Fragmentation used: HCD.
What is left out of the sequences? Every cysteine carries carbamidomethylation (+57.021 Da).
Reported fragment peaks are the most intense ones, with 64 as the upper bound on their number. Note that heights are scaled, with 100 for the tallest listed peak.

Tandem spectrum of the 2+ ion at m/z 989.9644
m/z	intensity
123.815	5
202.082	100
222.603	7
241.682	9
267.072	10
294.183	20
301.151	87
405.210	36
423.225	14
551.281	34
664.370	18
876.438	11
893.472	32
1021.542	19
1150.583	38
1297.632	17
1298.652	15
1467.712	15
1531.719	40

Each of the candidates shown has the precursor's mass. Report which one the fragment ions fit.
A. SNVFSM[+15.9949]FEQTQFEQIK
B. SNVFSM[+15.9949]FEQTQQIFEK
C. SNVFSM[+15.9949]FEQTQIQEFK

Option C.

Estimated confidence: 0.99
Peaks accounted for:
202.082: b2
294.183: y2
301.151: b3
405.210: y3-H2O
423.225: y3
551.281: y4
664.370: y5
876.438: y7-NH3
893.472: y7
1021.542: y8
1150.583: y9
1297.632: y10
1467.712: y12-CH4SO
1531.719: y12